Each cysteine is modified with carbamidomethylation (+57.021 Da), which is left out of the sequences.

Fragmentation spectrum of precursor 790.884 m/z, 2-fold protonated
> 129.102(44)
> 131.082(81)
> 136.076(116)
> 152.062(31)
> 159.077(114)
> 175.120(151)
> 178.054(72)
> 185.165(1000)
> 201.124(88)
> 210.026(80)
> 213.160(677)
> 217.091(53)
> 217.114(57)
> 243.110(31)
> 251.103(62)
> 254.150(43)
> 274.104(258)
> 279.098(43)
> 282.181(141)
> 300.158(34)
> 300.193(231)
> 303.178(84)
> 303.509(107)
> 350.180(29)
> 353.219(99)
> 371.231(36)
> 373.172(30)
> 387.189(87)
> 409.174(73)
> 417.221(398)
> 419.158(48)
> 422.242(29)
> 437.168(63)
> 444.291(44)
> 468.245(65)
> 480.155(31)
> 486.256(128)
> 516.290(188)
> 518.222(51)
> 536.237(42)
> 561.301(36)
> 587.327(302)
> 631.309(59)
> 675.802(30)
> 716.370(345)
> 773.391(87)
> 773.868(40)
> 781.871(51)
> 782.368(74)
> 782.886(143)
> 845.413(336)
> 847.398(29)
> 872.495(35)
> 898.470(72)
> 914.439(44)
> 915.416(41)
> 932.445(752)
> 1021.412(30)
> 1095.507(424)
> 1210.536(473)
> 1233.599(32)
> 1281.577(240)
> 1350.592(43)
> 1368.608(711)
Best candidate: no confident match
Precursor neutral mass: 1579.753 Da

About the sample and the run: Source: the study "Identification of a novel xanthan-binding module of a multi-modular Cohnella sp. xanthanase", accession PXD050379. organism=Cohnella sp. Protease: trypsin. Instrument and fragmentation method: Q Exactive HF, HCD.